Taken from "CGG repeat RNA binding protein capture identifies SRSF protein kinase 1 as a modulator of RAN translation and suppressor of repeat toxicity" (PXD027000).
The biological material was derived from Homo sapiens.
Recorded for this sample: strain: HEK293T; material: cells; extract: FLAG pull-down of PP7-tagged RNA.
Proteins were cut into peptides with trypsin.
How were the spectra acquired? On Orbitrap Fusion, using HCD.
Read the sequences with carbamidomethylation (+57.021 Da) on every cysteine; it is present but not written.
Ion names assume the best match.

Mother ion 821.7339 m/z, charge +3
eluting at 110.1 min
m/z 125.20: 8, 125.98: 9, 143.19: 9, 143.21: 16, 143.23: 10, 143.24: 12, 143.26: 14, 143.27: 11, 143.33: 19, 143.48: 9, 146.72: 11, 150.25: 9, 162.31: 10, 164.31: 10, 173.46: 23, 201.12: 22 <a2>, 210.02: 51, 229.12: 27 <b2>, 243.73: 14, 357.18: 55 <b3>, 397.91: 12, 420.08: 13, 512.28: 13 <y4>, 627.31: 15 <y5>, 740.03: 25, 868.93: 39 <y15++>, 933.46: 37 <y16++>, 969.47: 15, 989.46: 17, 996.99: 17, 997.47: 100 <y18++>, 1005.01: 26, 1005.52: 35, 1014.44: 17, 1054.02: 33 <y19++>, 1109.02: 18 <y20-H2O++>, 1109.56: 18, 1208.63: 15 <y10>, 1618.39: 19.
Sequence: VEQLGAEGNVEESQK[+8.0142]VMDEVEK[+8.0142], highly likely, 90%
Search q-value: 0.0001 | Protein: Putative RNA-binding protein Luc7-like 2 (LUC7L2, Q9Y383) | Position in protein: 140-161 | Measured neutral mass: 2462.180 Da | Residues the ladder does not order: V1-E2, G5-A6, G8-E12, S13-M17, E19-K22